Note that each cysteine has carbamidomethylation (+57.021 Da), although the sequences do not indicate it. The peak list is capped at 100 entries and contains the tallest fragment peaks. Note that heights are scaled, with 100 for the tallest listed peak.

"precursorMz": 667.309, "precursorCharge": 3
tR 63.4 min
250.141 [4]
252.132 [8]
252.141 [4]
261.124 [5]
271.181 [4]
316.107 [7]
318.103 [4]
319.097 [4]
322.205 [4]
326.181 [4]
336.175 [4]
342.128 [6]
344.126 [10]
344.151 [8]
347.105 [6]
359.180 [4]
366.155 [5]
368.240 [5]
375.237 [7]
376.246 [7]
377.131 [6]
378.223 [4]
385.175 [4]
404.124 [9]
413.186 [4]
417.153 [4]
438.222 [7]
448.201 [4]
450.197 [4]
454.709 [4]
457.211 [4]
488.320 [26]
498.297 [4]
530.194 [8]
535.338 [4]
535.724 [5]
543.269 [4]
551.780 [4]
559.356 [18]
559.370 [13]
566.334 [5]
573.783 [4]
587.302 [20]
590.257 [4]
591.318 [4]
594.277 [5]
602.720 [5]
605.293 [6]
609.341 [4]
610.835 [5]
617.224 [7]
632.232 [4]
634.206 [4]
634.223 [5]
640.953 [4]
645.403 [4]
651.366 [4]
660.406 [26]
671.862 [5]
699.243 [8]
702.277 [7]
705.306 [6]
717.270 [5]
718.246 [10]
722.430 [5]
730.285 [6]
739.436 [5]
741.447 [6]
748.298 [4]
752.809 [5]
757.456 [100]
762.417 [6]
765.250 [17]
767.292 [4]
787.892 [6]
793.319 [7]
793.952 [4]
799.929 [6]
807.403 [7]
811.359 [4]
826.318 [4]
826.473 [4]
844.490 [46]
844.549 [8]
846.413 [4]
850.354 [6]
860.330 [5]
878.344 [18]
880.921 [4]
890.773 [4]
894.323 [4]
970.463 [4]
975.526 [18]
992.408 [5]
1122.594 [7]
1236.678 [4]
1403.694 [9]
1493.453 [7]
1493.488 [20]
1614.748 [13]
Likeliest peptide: GCGEQ(+0.98)TMIFMSPTALSIR, probable, 95%
Mods: deamidation on Q5 | Elemental formula: C84H138N22O28S3 | Calculated monoisotopic mass: 1998.9213 Da | Backbone bonds with an ion: 11 of 17 | Order not shown by the fragments: G1-E4, Q5-T6, S16-R18
Fragment annotation: 271.181 = y2-NH3+, 347.105 = int CGE, 375.237 = y3+, 404.124 = b4+, 488.320 = y4+, 559.356 = y5+, 609.341 = y11-H2O++, 634.206 = b6+, 660.406 = y6+, 739.436 = y7-H2O+, 757.456 = y7+, 765.250 = b7+, 826.473 = y8-H2O+, 844.490 = y8+, 860.330 = b8-H2O+, 878.344 = b8+, 975.526 = y9+, 1122.594 = y10+

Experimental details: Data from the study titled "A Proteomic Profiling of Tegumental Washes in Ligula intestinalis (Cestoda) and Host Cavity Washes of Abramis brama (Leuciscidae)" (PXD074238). The study characterises the host–parasite interface between Ligula intestinalis plerocercoids and their fish host, the common bream. Proteomes of tegumental washes from the parasite surface and of body cavity washes from infected and uninfected bream were compared, with each sample run in duplicate. Experimental condition: extract: PBS wash with protease inhibitors. The sample was digested using trypsin. Spectrometer: timsTOF Pro.